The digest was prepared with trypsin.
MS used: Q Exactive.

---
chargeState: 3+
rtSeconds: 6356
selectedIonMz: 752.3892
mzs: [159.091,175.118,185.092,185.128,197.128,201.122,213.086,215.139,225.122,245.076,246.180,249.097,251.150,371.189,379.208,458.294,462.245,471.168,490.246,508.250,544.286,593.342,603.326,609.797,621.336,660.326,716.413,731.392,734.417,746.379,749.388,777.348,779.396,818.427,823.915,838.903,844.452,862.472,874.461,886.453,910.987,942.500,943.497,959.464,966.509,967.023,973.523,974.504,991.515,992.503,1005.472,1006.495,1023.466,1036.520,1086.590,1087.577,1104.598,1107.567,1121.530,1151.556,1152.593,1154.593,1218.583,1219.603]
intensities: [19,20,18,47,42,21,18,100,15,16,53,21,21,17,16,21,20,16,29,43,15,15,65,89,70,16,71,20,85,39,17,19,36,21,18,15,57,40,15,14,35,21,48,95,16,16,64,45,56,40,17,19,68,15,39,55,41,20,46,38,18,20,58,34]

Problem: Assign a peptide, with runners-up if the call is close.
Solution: {"EIQHLIQEIKDESM(+15.99)VAEVK": 0.99}

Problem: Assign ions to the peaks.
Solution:
  215.139 a2
  959.464 y9-CH4SO
  734.417 b6
  716.413 b6-H2O
  621.336 b5
  1023.466 y9
  603.326 b5-H2O
  844.452 b7-H2O
  991.515 b8
  1087.577 b9-NH3
  246.180 y2
  974.504 b8-NH3
  508.250 b4
  1104.598 b9
  862.472 b7
  1086.590 b9-H2O
  746.379 prec-H2O 3+
  1151.556 y10
  779.396 y7
  490.246 b4-H2O
  251.150 internal-HL
  371.189 b3
  379.208 internal-IQH
  245.076 internal-DE
  225.122 b2-H2O
  874.461 y15 2+
  593.342 a5
  544.286 b9-NH3 2+

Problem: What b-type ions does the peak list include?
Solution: b3, b4, b5, b6, b7, b8 and b9.

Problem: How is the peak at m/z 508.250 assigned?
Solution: The ion observed at m/z 508.250 is b4. It represents the first 4 residues (EIQH), charge 1+.

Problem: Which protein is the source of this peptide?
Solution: VPS4 (MEDL_13648, A0A8S3QQH7), residues 50 to 68 (other genes whose proteins hold it: 1).

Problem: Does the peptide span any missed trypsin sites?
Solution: 1, C-terminal to K10.